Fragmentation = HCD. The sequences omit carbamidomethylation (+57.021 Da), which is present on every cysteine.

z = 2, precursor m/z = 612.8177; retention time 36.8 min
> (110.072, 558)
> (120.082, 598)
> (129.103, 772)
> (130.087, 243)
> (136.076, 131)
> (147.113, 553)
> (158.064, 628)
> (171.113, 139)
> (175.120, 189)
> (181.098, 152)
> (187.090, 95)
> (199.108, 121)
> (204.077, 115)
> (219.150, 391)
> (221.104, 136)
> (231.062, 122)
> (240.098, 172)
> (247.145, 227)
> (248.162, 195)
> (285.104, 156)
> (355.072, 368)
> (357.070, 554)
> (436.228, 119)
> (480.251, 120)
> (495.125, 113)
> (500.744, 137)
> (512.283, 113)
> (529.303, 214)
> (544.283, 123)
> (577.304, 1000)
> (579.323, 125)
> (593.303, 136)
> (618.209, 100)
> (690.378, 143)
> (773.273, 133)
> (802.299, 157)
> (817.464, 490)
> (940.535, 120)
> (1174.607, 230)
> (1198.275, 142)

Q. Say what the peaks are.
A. 147.113 y1 | 248.162 y2 | 480.251 y4 | 577.304 y5 | 940.535 y8 | 544.283 y9++ | 285.104 b2 | 129.103 y1-H2O | 130.087 y1-NH3 | 221.104 b2-CH4SO | 110.072 immonium H

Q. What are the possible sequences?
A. {"HM[Oxidation]HLIPTMTK": "secure, 99%"}

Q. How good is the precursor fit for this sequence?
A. Compared with the calculated m/z (612.8150), the error amounts to +4.4 ppm.